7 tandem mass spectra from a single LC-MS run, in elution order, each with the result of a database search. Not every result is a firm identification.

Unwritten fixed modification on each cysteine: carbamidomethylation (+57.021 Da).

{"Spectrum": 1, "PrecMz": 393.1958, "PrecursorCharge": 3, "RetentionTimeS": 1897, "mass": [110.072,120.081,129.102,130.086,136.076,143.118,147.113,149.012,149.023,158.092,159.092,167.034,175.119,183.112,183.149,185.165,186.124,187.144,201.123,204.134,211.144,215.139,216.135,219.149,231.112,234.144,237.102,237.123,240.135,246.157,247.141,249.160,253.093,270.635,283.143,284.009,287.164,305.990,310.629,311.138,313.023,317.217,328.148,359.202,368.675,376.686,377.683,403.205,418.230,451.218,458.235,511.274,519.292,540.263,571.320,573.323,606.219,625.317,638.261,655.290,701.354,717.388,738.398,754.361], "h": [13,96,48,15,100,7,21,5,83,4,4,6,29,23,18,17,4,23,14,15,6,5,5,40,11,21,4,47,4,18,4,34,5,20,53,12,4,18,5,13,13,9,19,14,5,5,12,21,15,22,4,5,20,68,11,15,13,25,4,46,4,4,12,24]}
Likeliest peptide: IYFVDHNNR 99%
Elemental formula: C53H76N16O15 | Calculated mass: 1176.5676 Da | Error: -1.7 ppm
Annotated peaks: 110.07 immonium H; 120.08 immonium F; 136.08 immonium Y; 158.09 y1-17; 175.12 y1; 249.16 a2; 253.09 internal DH; 270.64 y4(2+); 283.14 internal YF-28; 311.14 internal YF; 328.15 y5(2+); 368.68 y6-18(2+); 377.68 y6(2+); 403.21 y3; 451.22 y7(2+); 540.26 y4; 638.26 y5-17; 655.29 y5; 754.36 y6

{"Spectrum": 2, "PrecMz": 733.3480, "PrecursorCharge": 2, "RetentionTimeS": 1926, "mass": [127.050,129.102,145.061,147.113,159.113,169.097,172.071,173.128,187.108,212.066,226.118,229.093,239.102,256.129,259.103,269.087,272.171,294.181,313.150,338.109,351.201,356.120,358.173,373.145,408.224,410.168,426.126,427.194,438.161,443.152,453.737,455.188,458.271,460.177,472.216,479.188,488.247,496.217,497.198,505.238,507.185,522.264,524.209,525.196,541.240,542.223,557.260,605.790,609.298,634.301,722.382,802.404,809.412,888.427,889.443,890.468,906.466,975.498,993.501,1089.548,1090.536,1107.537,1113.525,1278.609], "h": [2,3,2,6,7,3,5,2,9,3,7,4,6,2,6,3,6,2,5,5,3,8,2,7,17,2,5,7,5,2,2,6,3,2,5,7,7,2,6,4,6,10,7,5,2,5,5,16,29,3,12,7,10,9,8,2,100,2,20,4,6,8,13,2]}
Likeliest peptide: VSGNNSPSLSNGGFK picked at isotope +1 70%; alternatively VSGN[+0.9840]NSPSLSNGGFK 15%
Either deamidation, or the instrument picked a heavier isotope.
Annotated peaks (top candidate): 127.05 internal SG-18; 129.10 y1-18; 145.06 internal SG; 147.11 y1; 159.11 a2; 169.10 b2-18; 172.07 internal GN; 187.11 b2; 226.12 b3-18; 229.09 internal NN; 259.10 internal SGN; 294.18 y2; 351.20 y3; 358.17 b4; 373.15 internal SGNN; 408.22 y4; 453.74 y9(2+); 455.19 b5-17; 472.22 b5; 488.25 y10-18(2+); 505.24 y5-17; 522.26 y5; 541.24 b6-18; 542.22 b6-17; 609.30 y6; 722.38 y7; 809.41 y8; 889.44 y9-17; 906.47 y9; 975.50 y10-18; 993.50 y10; 1107.54 y11; 1278.61 y13

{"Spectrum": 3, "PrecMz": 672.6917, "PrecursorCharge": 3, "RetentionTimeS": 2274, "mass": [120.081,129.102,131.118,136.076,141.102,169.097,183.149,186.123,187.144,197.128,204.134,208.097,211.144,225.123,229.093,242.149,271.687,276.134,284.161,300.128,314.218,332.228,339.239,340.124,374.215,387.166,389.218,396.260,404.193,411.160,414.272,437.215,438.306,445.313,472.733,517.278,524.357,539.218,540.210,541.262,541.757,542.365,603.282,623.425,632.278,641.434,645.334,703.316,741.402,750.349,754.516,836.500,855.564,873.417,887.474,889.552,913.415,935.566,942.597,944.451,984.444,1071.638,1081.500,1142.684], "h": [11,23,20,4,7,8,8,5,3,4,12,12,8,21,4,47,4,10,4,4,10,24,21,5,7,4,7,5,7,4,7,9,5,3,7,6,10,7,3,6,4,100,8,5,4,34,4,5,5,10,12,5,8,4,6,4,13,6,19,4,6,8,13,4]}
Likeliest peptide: LQFQQNNAESTIVPIKGK picked at isotope +1 85%
Elemental formula: C89H147N25O28 | Calculated mass: 2014.0847 Da
Annotated peaks: 120.08 immonium F; 129.10 y1-18; 183.15 internal PI-28; 186.12 y2-18; 197.13 internal VP; 204.13 y2; 211.14 internal PI; 225.12 b2-17; 229.09 internal NN; 242.15 b2; 271.69 y5(2+); 276.13 internal QF; 300.13 internal NNA; 314.22 y3-18; 332.23 y3; 339.24 internal PIK; 389.22 b3; 396.26 internal PIKG; 404.19 internal QFQ; 438.31 internal VPIK; 445.31 y4; 517.28 b4; 542.37 y5; 641.43 y6; 645.33 b5; 741.40 y14-17(2+); 754.52 y7; 855.56 y8; 873.42 b7; 887.47 y16(2+); 942.60 y9; 944.45 b8; 1071.64 y10; 1142.68 y11

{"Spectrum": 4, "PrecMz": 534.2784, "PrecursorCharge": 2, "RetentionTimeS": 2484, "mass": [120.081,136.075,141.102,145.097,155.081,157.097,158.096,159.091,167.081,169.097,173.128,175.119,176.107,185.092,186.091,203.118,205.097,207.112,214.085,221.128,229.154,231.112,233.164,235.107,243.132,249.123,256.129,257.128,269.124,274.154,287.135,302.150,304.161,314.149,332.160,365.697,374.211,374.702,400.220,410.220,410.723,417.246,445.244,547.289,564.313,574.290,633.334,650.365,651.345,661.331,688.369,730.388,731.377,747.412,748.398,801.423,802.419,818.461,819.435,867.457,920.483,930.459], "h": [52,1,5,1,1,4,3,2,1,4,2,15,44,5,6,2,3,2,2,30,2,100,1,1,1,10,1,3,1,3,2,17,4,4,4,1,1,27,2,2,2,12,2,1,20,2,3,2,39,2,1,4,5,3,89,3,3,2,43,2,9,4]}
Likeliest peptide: FTAPSFIQ[+0.9840]R 99%
Elemental formula: C50H74N12O14 | Calculated mass: 1066.5447 Da | Error: -2.3 ppm
Annotated peaks: 120.08 immonium F; 141.10 internal AP-28; 157.10 internal PS-28; 167.08 internal PS-18; 169.10 internal AP; 175.12 y1; 185.09 internal PS; 207.11 internal SF-28; 221.13 a2; 231.11 b2-18; 235.11 internal SF; 243.13 internal IQ[+0.9840]; 249.12 b2; 256.13 internal APS; 287.14 y2-17; 302.15 b3-18; 304.16 y2; 314.15 internal PSF-18; 332.16 internal PSF; 365.70 y6-18(2+); 374.70 y6(2+); 400.22 y3-17; 410.22 y7(2+); 410.72 y7(2+) M+1; 417.25 y3; 445.24 internal PSFI; 547.29 y4-17; 564.31 y4; 574.29 internal PSFIQ[+0.9840]; 633.33 y5-18; 651.35 y5; 730.39 y6-18; 731.38 y6-17; 748.40 y6; 801.42 y7-18; 819.44 y7; 920.48 y8

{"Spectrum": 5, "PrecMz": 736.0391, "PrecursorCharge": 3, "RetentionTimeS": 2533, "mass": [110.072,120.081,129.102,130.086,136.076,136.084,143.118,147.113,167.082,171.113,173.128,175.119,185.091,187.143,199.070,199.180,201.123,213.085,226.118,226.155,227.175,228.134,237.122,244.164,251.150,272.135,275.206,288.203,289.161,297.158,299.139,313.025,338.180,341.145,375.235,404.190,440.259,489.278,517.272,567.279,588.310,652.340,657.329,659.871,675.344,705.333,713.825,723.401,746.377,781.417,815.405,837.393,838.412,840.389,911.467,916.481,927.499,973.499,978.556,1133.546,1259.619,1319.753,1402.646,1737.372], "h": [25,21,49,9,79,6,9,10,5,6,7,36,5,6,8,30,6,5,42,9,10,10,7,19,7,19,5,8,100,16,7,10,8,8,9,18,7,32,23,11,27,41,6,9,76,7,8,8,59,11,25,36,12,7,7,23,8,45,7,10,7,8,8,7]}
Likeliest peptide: KTVTYEDPQAVGGLASALDNR picked at isotope +1 90%
Elemental formula: C94H153N27O34 | Calculated mass: 2204.1073 Da
Annotated peaks: 136.08 immonium Y; 143.12 internal AV-28; 171.11 internal AV; 173.13 internal TV-28; 175.12 y1; 185.09 internal DP-28; 201.12 internal TV; 213.09 internal DP; 226.12 internal PQ; 228.13 internal AVG; 272.14 y2-17; 289.16 y2; 297.16 internal PQA; 338.18 y6(2+); 341.15 internal DPQ; 404.19 y3; 517.27 y4; 567.28 b10(2+); 588.31 y5; 657.33 y6-18; 675.34 y6; 705.33 b6-17; 746.38 y7; 837.39 b7; 916.48 y9; 973.50 y10; 1133.55 b10

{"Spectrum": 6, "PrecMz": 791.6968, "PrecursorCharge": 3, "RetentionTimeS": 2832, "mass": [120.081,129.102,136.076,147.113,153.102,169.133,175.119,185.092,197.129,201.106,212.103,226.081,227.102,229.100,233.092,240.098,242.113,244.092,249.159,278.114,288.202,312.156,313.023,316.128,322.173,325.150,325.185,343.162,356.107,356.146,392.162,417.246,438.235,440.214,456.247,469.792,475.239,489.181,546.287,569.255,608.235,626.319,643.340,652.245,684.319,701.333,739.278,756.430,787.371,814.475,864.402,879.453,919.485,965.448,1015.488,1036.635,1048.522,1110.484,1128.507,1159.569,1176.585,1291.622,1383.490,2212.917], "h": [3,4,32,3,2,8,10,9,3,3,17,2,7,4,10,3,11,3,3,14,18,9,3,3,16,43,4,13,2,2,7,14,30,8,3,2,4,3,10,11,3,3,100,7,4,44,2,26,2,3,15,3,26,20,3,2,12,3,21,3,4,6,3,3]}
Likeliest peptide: YNPMYSEPVDQEYLPEELR picked at isotope +1 90%
Elemental formula: C106H154N24O36S | Calculated mass: 2371.0678 Da
Annotated peaks: 136.08 immonium Y; 169.13 internal PV-28; 175.12 y1; 197.13 internal PV; 201.11 internal PM-28; 212.10 internal NP; 227.10 internal EP; 229.10 internal PM; 244.09 internal DQ; 278.11 b2; 288.20 y2; 312.16 internal PVD; 322.17 y5(2+); 343.16 internal VDQ; 356.15 internal PEE; 392.16 internal PMY; 417.25 y3; 440.21 internal PVDQ; 489.18 b4-17; 546.29 y4; 569.26 internal PVDQE; 608.24 internal PMYSE; 626.32 y5-17; 643.34 y5; 652.25 b5-17; 739.28 b6-17; 756.43 y6; 919.49 y7; 1048.52 y8; 1159.57 y9-17; 1176.59 y9; 1291.62 y10

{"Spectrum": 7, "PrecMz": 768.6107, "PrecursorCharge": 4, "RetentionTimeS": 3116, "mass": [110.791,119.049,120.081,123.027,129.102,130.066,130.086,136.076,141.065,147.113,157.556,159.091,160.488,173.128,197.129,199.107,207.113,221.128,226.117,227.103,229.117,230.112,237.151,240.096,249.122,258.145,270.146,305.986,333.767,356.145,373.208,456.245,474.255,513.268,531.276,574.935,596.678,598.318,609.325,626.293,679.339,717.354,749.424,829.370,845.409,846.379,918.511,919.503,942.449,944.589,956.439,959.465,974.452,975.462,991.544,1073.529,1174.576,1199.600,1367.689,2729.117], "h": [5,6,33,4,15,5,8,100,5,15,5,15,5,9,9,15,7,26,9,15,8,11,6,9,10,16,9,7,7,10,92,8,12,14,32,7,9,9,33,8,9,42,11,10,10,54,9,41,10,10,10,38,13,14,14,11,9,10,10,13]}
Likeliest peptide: VPMNGFAELYGSNGPQSFTVEQWGTPEK picked at isotope +1 90%
Elemental formula: C138H200N34O44S | Calculated mass: 3069.4178 Da
Annotated peaks: 120.08 immonium F; 129.10 y1-18; 130.07 y2-17(2+); 130.09 y1-17; 136.08 immonium Y; 147.11 y1; 159.09 immonium W; 197.13 b2; 199.11 internal TP; 221.13 internal FT-28; 226.12 internal PQ; 227.10 internal PE; 229.12 y4-17(2+); 249.12 internal FT; 258.15 y2-18; 373.21 y3; 456.25 y4-18; 474.26 y4; 513.27 y5-18; 531.28 y5; 717.35 y6; 845.41 y7; 846.38 b8; 942.45 b9-17; 956.44 y8-18; 959.47 b9; 974.45 y8; 975.46 y8 M+1; 1073.53 y9; 1174.58 y10

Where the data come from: In terms of species, the sample is from Homo sapiens. Digestion protease: trypsin. The data were collected using HCD fragmentation.